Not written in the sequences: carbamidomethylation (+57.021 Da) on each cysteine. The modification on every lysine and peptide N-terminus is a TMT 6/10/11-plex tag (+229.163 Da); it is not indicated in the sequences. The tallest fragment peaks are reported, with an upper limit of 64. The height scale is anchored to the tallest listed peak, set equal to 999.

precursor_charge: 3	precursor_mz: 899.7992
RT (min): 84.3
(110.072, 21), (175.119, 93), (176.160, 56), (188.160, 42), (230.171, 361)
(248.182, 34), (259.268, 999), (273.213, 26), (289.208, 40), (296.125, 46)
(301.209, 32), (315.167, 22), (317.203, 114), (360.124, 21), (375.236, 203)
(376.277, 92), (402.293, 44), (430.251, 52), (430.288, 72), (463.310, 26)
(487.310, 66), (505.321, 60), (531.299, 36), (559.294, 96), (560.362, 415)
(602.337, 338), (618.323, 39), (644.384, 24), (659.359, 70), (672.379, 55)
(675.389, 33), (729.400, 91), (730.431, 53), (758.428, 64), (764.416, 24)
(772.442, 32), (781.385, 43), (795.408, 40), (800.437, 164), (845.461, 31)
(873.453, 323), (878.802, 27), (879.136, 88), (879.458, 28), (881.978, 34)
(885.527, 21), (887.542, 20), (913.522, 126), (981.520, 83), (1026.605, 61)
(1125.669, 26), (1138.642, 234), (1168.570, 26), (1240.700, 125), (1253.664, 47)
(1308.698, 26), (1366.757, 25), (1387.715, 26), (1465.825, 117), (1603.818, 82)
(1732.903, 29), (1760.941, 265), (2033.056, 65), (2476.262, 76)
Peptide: SLGN(deam)GVDPM(ox)DVIDKYGADSLR
P(correct): 99%
Runners-up: n/a
Precursor error: +0.9 ppm | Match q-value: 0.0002 | Order not shown by the fragments: P8-D10, G16-D18, S19-L20
Fragment ions: 175.119: y1; 230.171: cleaved tag; 289.208: a1; 317.203: b1; 360.124: int(DPM(ox)); 375.236: y3; 402.293: a2; 430.288: b2; 487.310: b3; 602.337: b4; 618.323: y6; 659.359: b5; 730.431: a6; 758.428: b6; 781.385: y7; 845.461: a7; 873.453: b7; 1138.642: y8; 1168.570: b10-64; 1253.664: y9; 1366.757: y10; 1465.825: y11; 1760.941: y14-64

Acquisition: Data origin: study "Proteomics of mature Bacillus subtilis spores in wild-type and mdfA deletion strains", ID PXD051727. The sample was taken from Bacillus subtilis PY79. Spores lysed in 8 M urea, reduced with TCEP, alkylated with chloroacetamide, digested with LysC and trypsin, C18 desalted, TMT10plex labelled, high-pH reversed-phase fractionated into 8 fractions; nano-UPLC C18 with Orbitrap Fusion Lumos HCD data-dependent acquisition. The digestion used trypsin.